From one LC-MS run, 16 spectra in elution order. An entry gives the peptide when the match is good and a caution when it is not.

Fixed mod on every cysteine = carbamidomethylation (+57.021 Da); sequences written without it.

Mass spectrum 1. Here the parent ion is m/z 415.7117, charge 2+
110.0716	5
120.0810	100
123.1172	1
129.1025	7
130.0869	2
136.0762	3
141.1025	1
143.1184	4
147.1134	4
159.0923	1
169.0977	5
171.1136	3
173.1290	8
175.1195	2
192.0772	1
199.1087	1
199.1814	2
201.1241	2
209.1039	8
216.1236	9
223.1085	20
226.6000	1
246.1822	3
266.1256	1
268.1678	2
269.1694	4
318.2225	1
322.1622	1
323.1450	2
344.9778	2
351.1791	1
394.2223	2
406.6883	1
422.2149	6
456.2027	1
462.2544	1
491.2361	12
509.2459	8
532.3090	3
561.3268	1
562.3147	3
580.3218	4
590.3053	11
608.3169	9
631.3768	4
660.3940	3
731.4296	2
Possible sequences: {"AHGGVSVFG": "99%"}
Chemical formula: C37H55N11O11; Matched intensity: 67%; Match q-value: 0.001; Protein: ATP synthase subunit beta, chloroplastic (atpB, P19366); Termini: one end was not made by the enzyme; Stretches of unproven order: A1-H2, F8-G9
Peak labels:
110.0716	H immonium
120.0810	F immonium
209.1039	b2
223.1085	y2
266.1256	b3
323.1450	b4
351.1791	internal-HGGV
394.2223	a5
422.2149	b5
491.2361	b6-18
509.2459	b6
580.3218	a7
590.3053	b7-18
608.3169	b7

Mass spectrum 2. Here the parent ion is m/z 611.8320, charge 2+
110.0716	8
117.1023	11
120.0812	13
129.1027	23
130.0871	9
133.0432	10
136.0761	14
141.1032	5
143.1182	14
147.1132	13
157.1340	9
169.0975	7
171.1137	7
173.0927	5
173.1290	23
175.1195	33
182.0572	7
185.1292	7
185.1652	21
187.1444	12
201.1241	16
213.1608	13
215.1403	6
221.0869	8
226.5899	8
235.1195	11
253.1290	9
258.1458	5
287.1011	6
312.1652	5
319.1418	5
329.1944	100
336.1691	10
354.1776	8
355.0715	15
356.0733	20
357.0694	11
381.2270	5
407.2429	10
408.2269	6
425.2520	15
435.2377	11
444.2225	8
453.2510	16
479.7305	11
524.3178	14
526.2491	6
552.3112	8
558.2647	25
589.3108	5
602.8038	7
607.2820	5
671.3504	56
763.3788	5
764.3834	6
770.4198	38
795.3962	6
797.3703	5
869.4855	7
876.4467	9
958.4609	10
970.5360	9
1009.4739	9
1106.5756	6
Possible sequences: {"VH[Oxidation]TVVLNDPGR": "75%"}
Peak labels:
110.0716	H immonium
173.1290	internal-TV-28
175.1195	y1
185.1652	internal-VL-28
201.1241	internal-TV
213.1608	internal-VL
235.1195	b2-18
253.1290	b2
312.1652	y3-17
329.1944	y3
336.1691	b3-18
354.1776	b3
425.2520	a4
444.2225	y4
453.2510	b4
524.3178	a5
552.3112	b5
558.2647	y5
671.3504	y6
770.4198	y7
869.4855	y8
970.5360	y9
1106.5756	y10-17

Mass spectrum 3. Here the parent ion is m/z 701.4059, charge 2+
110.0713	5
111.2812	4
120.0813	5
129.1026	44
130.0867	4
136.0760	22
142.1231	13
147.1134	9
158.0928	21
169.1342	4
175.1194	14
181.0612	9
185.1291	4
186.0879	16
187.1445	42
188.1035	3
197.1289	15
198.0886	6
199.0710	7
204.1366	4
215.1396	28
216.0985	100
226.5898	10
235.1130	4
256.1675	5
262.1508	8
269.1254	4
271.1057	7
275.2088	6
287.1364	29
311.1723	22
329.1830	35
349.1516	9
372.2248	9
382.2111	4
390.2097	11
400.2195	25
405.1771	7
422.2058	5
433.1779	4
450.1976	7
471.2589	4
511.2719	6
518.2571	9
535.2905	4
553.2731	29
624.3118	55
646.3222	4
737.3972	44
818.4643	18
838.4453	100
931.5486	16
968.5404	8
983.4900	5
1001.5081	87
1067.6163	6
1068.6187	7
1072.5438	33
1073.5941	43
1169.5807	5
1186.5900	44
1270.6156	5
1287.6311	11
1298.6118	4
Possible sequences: {"SQIAALSEDIVKK": "99%"}
Chemical formula: C61H108N16O21; Matched intensity: 28%; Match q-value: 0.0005; Termini: one end was not made by the enzyme; Stretches of unproven order: S1-Q2, S7-V11
Peak labels:
129.1026	y1-18
130.0867	y1-17
147.1134	y1
188.1035	a2
198.0886	b2-18
199.0710	b2-17
216.0985	b2
256.1675	internal-IAA
275.2088	y2
311.1723	b3-18
329.1830	b3
372.2248	a4
382.2111	b4-18
400.2195	b4
471.2589	b5
818.4643	y7
931.5486	y8

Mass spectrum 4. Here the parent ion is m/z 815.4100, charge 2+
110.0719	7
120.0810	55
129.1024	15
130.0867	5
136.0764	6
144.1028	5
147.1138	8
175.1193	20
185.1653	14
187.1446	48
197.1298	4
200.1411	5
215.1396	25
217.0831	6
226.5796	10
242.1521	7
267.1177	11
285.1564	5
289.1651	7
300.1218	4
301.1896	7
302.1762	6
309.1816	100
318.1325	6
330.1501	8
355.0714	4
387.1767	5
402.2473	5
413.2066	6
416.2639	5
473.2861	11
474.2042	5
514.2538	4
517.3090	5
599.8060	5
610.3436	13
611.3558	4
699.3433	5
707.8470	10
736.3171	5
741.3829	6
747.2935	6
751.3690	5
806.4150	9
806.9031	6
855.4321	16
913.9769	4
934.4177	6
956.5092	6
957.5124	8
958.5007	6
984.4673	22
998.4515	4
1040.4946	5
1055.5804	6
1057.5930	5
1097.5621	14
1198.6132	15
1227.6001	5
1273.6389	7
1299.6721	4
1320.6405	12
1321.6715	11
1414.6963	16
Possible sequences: {"TLSETLENMHALNR with an M+1 precursor": "99%"}
Chemical formula: C67H113N21O24S; Matched intensity: 40%; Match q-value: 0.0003; Stretches of unproven order: T1-L2
Peak labels:
110.0719	H immonium
175.1193	y1
187.1446	a2
197.1298	b2-18
215.1396	b2
289.1651	y2
300.1218	internal-SET-18
302.1762	b3
318.1325	internal-SET
402.2473	y3
413.2066	b4-18
473.2861	y4
514.2538	b5-18
599.8060	y10^2
610.3436	y5
699.3433	y12-17^2
707.8470	y12^2
741.3829	y6
855.4321	y7
984.4673	y8
1097.5621	y9
1198.6132	y10
1414.6963	y12

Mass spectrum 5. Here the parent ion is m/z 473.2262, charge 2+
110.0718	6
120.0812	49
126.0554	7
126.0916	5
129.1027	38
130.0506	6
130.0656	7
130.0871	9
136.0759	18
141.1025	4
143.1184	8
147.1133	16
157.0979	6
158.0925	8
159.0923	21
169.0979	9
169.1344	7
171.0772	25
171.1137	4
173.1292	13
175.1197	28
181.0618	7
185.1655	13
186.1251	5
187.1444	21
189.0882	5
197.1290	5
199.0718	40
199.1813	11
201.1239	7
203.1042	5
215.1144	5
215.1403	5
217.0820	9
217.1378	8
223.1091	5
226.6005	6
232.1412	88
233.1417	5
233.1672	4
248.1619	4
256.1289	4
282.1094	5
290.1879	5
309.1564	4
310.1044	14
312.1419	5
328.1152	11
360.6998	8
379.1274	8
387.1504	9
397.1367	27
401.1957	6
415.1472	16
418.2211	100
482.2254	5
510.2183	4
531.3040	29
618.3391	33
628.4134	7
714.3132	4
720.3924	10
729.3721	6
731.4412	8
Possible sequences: {"ESE[Dehydrated]SLWGR": "60%", "ES[Dehydrated]ESLWGR": "15%", "E[Dehydrated]SESLWGR": "10%"}
The doubt is over which residue is modified.
Protein: Photosystem II protein D1 (psbA, P83755)
Peak labels, taking the likeliest candidate:
158.0925	y1-17
159.0923	W immonium
173.1292	internal-SL-28
175.1197	y1
189.0882	a2
199.0718	b2-18
201.1239	internal-SL
215.1144	y2-17
217.0820	b2
232.1412	y2
233.1417	y2 13C
310.1044	b3-18
328.1152	b3
387.1504	a4
397.1367	b4-18
401.1957	y3-17
415.1472	b4
418.2211	y3
510.2183	b5-18
531.3040	y4
618.3391	y5
714.3132	b6
729.3721	y6

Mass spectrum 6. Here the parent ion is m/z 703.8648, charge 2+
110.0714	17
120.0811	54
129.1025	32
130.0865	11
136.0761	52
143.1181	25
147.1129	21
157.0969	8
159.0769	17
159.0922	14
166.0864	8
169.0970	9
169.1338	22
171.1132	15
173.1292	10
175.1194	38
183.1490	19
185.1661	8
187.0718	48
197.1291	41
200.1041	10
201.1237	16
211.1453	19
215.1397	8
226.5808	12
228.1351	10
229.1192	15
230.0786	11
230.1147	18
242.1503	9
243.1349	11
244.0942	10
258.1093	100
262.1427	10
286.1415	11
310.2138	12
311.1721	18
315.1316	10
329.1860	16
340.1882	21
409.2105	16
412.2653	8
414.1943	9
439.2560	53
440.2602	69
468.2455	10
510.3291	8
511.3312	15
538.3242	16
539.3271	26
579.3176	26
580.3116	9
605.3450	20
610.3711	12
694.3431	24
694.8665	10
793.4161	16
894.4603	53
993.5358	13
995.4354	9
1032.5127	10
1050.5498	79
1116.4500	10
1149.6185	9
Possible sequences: {"ADAVGVTVDGLFN[Deamidated]K": "99%"}
Chemical formula: C62H99N15O22; Matched intensity: 44%; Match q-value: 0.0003; Stretches of unproven order: A1-D2, G10-L11
Peak labels:
120.0811	F immonium
129.1025	y1-18
130.0865	y1-17
147.1129	y1
159.0769	a2
187.0718	b2
228.1351	internal-AVG
230.1147	a3
258.1093	b3
262.1427	y2
286.1415	internal-DAV
409.2105	y3
414.1943	b5
579.3176	y5
694.3431	y6
694.8665	precursor-18^2
793.4161	y7
894.4603	y8
993.5358	y9
1050.5498	y10
1149.6185	y11

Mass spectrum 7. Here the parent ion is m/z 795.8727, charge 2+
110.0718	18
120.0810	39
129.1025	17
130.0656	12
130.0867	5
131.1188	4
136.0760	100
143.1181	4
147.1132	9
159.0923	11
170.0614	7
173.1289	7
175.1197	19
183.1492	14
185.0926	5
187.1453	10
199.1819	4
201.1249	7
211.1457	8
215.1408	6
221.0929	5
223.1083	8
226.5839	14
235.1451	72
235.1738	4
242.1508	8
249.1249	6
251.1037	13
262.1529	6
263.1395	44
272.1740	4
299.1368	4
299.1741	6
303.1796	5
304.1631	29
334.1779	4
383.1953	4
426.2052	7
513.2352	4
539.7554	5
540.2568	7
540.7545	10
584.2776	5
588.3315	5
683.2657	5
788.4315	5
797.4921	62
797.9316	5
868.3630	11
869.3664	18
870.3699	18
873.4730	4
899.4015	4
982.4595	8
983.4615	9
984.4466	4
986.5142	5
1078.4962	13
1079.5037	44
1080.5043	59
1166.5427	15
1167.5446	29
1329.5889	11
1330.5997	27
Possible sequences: {"VYYSPLGNFMDQ[Deamidated]R": "90%", "VYYSPLGN[Deamidated]FMDQR": "5%"}
The doubt is over which residue is modified.
Chemical formula: C72H103N17O22S; Matched intensity: 36%; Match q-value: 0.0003; Stretches of unproven order: V1-Y2, P5-L6, G7-D11
Peak labels, taking the likeliest candidate:
120.0810	F immonium
136.0760	Y immonium
175.1197	y1
235.1451	a2
263.1395	b2
304.1631	y2
426.2052	b3
513.2352	b4
539.7554	y9^2
868.3630	y7
1078.4962	y9

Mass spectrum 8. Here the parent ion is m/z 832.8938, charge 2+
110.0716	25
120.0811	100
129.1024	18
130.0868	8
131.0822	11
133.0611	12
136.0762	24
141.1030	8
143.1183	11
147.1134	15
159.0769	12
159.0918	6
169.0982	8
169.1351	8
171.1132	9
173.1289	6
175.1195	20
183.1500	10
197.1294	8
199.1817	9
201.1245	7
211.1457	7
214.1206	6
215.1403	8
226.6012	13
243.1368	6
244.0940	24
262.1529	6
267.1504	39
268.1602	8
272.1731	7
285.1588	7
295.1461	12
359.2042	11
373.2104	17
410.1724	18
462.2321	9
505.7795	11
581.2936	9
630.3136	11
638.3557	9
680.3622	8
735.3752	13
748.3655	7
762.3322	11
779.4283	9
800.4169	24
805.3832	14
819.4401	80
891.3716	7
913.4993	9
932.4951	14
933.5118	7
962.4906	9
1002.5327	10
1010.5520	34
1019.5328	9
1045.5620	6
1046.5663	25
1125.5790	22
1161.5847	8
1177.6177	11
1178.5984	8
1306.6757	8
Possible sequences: {"DQDQMNIPFLSAER with an M+1 precursor": "85%"}
Chemical formula: C70H110N20O25S; Matched intensity: 29%; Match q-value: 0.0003; Protein: DNA-directed RNA polymerase subunit beta'' (rpoC2, P56764); Stretches of unproven order: D1-Q2, D3-Q4, N6-I7, P8-L10, S11-E13
Peak labels:
120.0811	F immonium
175.1195	y1
244.0940	b2
462.2321	y4
819.4401	y7
1046.5663	y9
1177.6177	y10

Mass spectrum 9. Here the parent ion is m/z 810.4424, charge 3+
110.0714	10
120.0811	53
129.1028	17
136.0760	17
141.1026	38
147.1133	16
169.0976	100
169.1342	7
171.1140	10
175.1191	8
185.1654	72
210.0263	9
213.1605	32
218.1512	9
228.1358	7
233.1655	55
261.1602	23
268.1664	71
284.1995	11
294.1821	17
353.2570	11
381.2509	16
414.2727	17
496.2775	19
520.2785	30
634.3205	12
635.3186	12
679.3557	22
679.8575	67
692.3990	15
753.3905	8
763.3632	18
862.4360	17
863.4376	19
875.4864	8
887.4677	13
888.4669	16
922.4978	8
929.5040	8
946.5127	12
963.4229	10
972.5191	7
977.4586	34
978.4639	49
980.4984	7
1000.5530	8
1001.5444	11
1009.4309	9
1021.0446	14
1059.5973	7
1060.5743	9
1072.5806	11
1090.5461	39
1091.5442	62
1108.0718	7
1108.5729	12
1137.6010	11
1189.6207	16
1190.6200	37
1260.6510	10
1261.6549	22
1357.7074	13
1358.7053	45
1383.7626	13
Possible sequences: {"LVSSPTSSGLYVVHIAAEMAPVAK with an M+2 precursor": "90%"}
Chemical formula: C109H179N27O33S; Matched intensity: 20%; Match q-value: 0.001; Stretches of unproven order: L1-V2, T6-L10, Y11-H14, A16-A20, P21-V22
Peak labels:
110.0714	H immonium
129.1028	y1-18
136.0760	Y immonium
147.1133	y1
185.1654	a2
213.1605	b2
218.1512	y2
414.2727	y4
887.4677	y9
888.4669	y9 13C
929.5040	b10
972.5191	y19^2
1000.5530	y10
1021.0446	y20^2
1108.0718	y22^2
1108.5729	y22^2 13C

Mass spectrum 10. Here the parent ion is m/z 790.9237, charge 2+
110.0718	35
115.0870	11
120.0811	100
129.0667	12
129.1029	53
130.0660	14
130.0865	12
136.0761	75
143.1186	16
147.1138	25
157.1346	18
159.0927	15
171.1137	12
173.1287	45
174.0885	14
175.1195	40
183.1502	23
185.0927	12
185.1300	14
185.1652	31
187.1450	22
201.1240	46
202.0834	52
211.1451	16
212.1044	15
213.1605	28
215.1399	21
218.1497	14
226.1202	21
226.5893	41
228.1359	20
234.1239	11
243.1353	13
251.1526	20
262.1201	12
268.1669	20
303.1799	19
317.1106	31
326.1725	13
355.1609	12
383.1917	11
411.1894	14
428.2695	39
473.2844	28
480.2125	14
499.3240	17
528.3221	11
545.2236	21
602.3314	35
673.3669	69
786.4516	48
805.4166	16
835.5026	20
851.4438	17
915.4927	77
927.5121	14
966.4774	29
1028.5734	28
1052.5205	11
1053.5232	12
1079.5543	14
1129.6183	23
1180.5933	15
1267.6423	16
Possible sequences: {"SILSTLDTFSGGGIGR": "85%"}
Chemical formula: C68H113N19O24; Matched intensity: 20%; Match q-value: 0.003; Termini: one end was not made by the enzyme; Stretches of unproven order: S1-I2, T8-G15
Peak labels:
120.0811	F immonium
173.1287	a2
175.1195	y1
201.1240	b2
851.4438	y9
966.4774	y10
1079.5543	y11
1180.5933	y12
1267.6423	y13

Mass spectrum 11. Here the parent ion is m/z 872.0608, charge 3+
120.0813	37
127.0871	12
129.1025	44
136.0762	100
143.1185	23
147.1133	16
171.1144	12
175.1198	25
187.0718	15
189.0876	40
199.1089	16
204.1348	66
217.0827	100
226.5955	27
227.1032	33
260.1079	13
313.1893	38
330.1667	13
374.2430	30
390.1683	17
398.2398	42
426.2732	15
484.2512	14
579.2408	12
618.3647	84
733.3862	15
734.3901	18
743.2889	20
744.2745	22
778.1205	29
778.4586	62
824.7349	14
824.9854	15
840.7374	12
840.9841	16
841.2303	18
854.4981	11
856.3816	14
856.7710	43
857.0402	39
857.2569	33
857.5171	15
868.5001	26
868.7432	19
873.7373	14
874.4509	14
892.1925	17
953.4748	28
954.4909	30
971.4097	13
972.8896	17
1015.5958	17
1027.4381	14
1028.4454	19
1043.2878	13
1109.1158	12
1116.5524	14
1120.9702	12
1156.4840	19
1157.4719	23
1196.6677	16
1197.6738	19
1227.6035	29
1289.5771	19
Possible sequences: {"SEIPEYLNGEVAGDYGYDPFGLGK plus an aluminium ion in place of three protons (+23.958 Da), site not determined": "90%"}
Peak labels:
120.0813	F immonium
129.1025	y1-18
136.0762	Y immonium
147.1133	y1
189.0876	a2
204.1348	y2
217.0827	b2
330.1667	b3
374.2430	y4
618.3647	y6
733.3862	y7
743.2889	b6
856.3816	b7
953.4748	y9
1027.4381	b9
1116.5524	y10
1156.4840	b10

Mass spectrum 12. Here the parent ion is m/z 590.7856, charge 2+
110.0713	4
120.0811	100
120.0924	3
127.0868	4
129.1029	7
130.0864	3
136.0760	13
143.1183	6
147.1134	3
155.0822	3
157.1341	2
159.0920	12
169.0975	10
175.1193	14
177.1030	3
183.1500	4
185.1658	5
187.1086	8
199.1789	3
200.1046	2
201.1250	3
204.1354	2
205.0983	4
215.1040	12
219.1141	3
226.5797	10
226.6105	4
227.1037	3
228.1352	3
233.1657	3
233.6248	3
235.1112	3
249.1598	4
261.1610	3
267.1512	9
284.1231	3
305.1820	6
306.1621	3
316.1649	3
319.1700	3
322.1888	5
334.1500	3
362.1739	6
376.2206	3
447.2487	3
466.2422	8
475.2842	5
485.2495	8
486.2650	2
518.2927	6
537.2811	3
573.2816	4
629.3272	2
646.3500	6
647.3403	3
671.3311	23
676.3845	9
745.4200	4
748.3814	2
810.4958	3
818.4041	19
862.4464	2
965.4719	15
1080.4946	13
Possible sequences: {"VDFFWYFR with an M+1 precursor": "99%"}
Chemical formula: C62H74N12O12; Matched intensity: 55%; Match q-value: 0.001; Stretches of unproven order: none
Peak labels:
120.0811	F immonium
136.0760	Y immonium
159.0920	W immonium
175.1193	y1
187.1086	a2
215.1040	b2
322.1888	y2
362.1739	b3
485.2495	y3
671.3311	y4
818.4041	y5
965.4719	y6
1080.4946	y7

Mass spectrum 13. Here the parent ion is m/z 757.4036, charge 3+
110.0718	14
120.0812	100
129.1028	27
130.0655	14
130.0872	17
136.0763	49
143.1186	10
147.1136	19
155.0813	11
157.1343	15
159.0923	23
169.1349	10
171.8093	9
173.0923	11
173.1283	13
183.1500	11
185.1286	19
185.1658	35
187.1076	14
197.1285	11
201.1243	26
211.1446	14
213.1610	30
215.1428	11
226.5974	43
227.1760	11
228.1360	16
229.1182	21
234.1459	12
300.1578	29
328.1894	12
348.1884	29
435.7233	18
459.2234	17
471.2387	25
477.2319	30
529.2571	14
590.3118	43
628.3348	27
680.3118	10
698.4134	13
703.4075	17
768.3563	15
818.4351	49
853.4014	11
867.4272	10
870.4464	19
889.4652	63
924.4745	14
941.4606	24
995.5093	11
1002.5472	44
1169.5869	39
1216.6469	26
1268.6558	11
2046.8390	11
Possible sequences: {"VLDSNVNQALDVLADILQ[Deamidated]NSK": "95%"}
Chemical formula: C97H164N26O36; Matched intensity: 59%; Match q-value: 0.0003; Stretches of unproven order: V1-L2, S4-N5, N7-Q8
Peak labels:
129.1028	y1-18
130.0872	y1-17
147.1136	y1
157.1343	internal-AL-28
185.1286	internal-AL
185.1658	a2
201.1243	internal-LD-28
213.1610	b2
227.1760	internal-IL
229.1182	internal-LD
234.1459	y2
300.1578	internal-ALD
328.1894	b3
348.1884	y3
459.2234	y4-18
477.2319	y4
529.2571	b5
590.3118	y5
628.3348	b6
703.4075	y6
818.4351	y7
853.4014	b8-17
870.4464	b8
889.4652	y8
941.4606	b9
1002.5472	y9
1169.5869	b11
1216.6469	y11
1268.6558	b12

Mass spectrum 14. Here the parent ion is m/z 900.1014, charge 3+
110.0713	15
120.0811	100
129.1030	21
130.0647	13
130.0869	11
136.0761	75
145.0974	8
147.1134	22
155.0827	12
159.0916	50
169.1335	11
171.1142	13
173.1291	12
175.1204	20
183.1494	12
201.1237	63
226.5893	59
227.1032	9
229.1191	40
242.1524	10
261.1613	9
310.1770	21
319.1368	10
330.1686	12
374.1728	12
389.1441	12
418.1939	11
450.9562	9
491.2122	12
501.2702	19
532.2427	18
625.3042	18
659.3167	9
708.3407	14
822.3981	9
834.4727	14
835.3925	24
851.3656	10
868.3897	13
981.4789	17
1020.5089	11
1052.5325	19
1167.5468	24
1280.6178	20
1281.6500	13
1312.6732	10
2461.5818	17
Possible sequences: {"DLTWDVSGLGPFELDALQDWEYK with an M+1 precursor": "90%"}
Chemical formula: C125H177N27O40; Matched intensity: 61%; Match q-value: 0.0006; Protein: Membrane steroid-binding protein 1 (MSBP1, Q9XFM6); Stretches of unproven order: D1-L2, W4-E13, Q18-D19, W20-E21
Peak labels:
120.0811	F immonium
129.1030	y1-18
130.0869	y1-17
136.0761	Y immonium
147.1134	y1
155.0827	internal-GP
159.0916	W immonium
171.1142	internal-GL
201.1237	a2
229.1191	b2
242.1524	internal-LQ
310.1770	y2
330.1686	b3
374.1728	internal-PFE
625.3042	y4
851.3656	y6-17
868.3897	y6
981.4789	y7
1052.5325	y8
1167.5468	y9
1280.6178	y10

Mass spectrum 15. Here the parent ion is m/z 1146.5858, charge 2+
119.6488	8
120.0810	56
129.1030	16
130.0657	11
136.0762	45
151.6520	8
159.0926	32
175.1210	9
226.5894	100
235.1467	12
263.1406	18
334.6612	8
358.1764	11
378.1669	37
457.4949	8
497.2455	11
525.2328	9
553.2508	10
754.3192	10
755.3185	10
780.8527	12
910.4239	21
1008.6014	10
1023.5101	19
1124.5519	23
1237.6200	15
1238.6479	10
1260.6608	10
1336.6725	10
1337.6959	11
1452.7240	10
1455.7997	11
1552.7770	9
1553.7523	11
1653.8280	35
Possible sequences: {"YVDFITTDVLTLIDEFACR with an M+1 precursor": "90%"}
Chemical formula: C104H159N23O33S; Matched intensity: 52%; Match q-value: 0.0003; Stretches of unproven order: Y1-V2, T7-D8, I13-E15, F16-C18
Peak labels:
120.0810	F immonium
136.0762	Y immonium
175.1210	y1
235.1467	a2
263.1406	b2
378.1669	b3
497.2455	a4
525.2328	b4
553.2508	y4
910.4239	y7
1023.5101	y8
1124.5519	y9
1237.6200	y10
1336.6725	y11
1552.7770	y13
1653.8280	y14

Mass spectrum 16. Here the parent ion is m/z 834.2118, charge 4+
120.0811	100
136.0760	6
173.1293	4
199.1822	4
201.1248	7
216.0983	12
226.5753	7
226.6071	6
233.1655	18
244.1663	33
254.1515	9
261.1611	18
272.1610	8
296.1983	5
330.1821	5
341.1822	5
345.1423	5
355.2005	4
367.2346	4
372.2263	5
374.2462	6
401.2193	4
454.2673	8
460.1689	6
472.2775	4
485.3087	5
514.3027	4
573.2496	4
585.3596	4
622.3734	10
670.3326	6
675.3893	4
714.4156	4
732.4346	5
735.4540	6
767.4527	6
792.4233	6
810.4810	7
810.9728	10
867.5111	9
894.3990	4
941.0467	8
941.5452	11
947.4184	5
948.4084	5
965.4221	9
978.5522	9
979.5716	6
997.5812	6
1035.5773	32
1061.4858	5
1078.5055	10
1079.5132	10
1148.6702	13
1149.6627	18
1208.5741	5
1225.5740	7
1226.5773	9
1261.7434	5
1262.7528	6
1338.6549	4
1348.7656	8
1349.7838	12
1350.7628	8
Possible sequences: {"TNEDLYTGALFLLFLSALSLIGGWLHLQPK with an M+3 precursor": "99%"}
Chemical formula: C159H244N36O42; Matched intensity: 68%; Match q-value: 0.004; Protein: Photosystem I P700 chlorophyll a apoprotein A2 (psaB, P56767); Stretches of unproven order: T1-N2, Y6-A9, L13-L18, G23-W24, P29-K30
Peak labels:
120.0811	F immonium
136.0760	Y immonium
173.1293	internal-LS-28
201.1248	internal-LS
216.0983	b2
233.1655	internal-LF-28
244.1663	y2
254.1515	internal-LSA-18
261.1611	internal-LF
272.1610	internal-LSA
345.1423	b3
355.2005	y3-17
372.2263	y3
374.2462	internal-LFL
460.1689	b4
485.3087	y4
573.2496	b5
622.3734	y5
735.4540	y6
947.4184	b9-18
948.4084	b9-17
965.4221	b9
978.5522	y8
1035.5773	y9
1061.4858	b10-17
1078.5055	b10
1079.5132	b10 13C
1148.6702	y10
1225.5740	b11
1226.5773	b11 13C
1261.7434	y11
1262.7528	y11 13C
1338.6549	b12
1348.7656	y12

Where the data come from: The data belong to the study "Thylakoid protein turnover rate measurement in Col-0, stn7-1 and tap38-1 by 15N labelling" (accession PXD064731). Sample from Arabidopsis thaliana. Sample details: strain: Col-0; genotype: wild type; treatment: 15N metabolic labelling. Peptides were produced with trypsin as the protease. Setup: Orbitrap Exploris 240, HCD.